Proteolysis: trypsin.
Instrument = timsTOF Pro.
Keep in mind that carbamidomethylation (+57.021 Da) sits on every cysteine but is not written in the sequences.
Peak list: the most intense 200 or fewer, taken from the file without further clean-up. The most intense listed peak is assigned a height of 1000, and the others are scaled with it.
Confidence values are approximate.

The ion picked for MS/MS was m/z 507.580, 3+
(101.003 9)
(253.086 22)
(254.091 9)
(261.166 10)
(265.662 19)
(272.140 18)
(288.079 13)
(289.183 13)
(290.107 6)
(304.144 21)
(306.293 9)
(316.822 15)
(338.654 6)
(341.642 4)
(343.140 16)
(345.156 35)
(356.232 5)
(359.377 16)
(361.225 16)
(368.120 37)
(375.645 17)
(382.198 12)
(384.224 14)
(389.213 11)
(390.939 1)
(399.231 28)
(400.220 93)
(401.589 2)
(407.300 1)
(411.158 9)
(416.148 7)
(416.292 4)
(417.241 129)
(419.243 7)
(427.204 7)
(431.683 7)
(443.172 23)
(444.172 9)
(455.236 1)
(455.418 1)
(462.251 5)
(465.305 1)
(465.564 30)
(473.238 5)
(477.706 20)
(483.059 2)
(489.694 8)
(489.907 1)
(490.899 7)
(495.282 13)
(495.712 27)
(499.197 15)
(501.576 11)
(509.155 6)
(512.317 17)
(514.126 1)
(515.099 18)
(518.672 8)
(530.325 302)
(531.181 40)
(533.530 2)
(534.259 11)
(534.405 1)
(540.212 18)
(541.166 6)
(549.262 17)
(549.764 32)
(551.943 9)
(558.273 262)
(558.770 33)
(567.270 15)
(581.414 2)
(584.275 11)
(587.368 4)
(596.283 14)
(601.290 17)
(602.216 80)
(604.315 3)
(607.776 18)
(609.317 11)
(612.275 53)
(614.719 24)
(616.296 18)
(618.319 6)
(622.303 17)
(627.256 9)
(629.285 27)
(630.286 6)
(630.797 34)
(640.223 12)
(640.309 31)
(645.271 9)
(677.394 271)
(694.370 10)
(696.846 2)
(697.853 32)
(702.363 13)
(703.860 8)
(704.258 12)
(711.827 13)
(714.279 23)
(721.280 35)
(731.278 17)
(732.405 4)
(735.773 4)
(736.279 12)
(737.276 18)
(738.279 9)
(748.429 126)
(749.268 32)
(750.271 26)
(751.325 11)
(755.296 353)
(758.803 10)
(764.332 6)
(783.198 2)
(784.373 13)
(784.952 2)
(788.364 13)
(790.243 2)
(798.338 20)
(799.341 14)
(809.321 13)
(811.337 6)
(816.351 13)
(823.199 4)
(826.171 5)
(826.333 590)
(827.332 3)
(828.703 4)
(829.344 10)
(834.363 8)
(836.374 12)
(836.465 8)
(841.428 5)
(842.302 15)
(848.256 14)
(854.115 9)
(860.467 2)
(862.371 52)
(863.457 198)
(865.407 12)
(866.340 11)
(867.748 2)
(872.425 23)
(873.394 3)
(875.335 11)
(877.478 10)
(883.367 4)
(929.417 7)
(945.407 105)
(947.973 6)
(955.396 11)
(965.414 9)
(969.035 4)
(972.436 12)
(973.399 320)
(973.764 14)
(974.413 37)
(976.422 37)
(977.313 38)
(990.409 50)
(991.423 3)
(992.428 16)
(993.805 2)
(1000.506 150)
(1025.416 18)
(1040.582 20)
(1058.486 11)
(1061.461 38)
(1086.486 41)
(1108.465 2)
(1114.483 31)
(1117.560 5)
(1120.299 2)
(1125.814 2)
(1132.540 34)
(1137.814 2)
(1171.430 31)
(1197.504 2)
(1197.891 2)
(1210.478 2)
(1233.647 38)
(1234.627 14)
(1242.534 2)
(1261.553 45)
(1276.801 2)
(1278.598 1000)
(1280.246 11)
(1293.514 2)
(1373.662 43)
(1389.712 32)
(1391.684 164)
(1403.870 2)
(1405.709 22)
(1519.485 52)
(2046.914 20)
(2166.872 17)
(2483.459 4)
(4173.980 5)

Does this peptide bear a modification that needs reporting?
Nope.

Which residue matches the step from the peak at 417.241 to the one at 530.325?
The gap equals 113.084 and corresponds to leucine or isoleucine (L/I), which has a residue mass of 113.084.

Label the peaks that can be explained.
y3+ = 289.18; y4+ = 417.24; y5+ = 530.33; y5++ = 265.66; y6+ = 677.39; y7+ = 748.43; y8+ = 863.46; y9+ = 1000.51; y10++ = 558.27; y11+ = 1278.60; y12+ = 1391.68; y4-H2O+ = 399.23; y4-NH3+ = 400.22; y10-H2O++ = 549.26; y10-NH3++ = 549.76; y11-H2O++ = 630.80; y12-H2O+ = 1373.66; b6-H2O+ = 755.30; b7-H2O+ = 826.33; b8-H2O+ = 973.40; b9-H2O+ = 1086.49; b10-H2O++ = 607.78; p-H2O+++ = 501.58; DHD internal = 368.12; LQAA internal = 384.22; FLQ internal = 389.21; YDHD internal = 531.18; y10++ 13C = 558.77; b7-H2O+ 13C = 827.33

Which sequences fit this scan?
ELYDHDAFLQAAK (0.99)